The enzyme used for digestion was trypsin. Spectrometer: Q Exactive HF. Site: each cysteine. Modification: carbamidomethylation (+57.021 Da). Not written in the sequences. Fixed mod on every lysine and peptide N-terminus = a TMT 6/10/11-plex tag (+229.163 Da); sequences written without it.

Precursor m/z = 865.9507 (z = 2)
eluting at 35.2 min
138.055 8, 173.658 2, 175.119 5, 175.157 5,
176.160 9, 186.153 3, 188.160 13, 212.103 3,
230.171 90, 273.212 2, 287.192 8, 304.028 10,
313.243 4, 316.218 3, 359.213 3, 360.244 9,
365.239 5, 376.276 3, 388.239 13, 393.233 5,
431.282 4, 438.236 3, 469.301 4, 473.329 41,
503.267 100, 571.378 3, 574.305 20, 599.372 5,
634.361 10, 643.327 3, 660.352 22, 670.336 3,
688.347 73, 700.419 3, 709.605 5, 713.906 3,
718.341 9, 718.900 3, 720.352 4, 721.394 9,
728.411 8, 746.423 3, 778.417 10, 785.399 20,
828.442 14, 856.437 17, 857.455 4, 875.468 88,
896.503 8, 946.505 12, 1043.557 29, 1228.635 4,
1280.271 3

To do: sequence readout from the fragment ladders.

The precursor ion at m/z 865.9507 carries charge 2+, so its neutral mass is 1729.887 Da.

y ladder (C-terminus first), start = water + proton (19.018):
y(n) 634.361: +615.343 = residues not identified by this step
y(n) 721.394: +87.033 = S
y(n) 778.417: +57.023 = G
y(n) 875.468: +97.051 = P
y(n) 946.505: +71.037 = A
y(n) 1043.557: +97.052 = P
y(n) 1228.635: +185.078 = tentatively A + N, or G + Q, order unknown
Step from the last y ion to MH+: 502.26 = tentatively C(+57.02) + L/I, or S + W, after taking off the terminal +229.16, order unknown

We read the b series from the N-terminus, starting from a proton (1.007):
b1 287.192: +286.185 = G with the terminal +229.16
b2 388.239: +101.047 = T
b3 503.267: +115.028 = D
b4 574.305: +71.038 = A
b5 688.347: +114.042 = N
b6 785.399: +97.052 = P
b7 856.437: +71.038 = A

That gives GTDANPAPGS{615.343}; these steps do not settle the rest.

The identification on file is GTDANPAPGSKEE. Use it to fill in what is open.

615.343 Da is K[+229.1629]EE, whose residues add up to 615.343.
Its calculated mass is 1729.889 Da, and the precursor gives 1729.887.

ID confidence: confident
Explained peaks: 212.103 = int(NP), 230.171 = whole tag, 287.192 = b1, 360.244 = a2, 388.239 = b2, 438.236 = y6 2+, 503.267 = b3, 574.305 = b4, 599.372 = int(PGSK), 634.361 = y3, 660.352 = a5, 670.336 = b5-H2O, 688.347 = b5, 718.900 = b11-H2O 2+, 721.394 = y4, 728.411 = int(PGSKE), 778.417 = y5, 785.399 = b6, 828.442 = a7, 856.437 = b7, 875.468 = y6, 946.505 = y7, 1043.557 = y8, 1228.635 = y10